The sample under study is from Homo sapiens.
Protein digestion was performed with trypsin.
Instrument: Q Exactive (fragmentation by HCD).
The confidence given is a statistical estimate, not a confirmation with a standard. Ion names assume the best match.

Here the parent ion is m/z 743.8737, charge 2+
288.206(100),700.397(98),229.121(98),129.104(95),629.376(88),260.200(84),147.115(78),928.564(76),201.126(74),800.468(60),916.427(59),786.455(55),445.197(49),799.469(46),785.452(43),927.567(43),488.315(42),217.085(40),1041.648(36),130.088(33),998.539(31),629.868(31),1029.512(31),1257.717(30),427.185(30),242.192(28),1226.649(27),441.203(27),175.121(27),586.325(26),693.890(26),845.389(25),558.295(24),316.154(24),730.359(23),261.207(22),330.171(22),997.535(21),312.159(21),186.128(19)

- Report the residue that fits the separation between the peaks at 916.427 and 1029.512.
  The gap comes to 113.085. The residue that fits is leucine or isoleucine (L/I), residue mass 113.084.

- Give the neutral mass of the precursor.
  1485.733 Da, found by subtracting 1.00728 from the m/z and multiplying the difference by 2.

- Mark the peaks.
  {"y1": 175.121, "y6": 730.359, "y7": 845.389, "y8": 916.427, "y9": 1029.512, "b2": 201.126, "b3": 330.171, "b3-18": 312.159, "b4-17": 441.203}

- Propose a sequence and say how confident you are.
  - LSEQIADAYSSFR [confident, 99%]

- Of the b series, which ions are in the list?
  b2 and b3.

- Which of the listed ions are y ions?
  y1, y6, y7, y8 and y9.

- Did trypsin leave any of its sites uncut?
  It has none.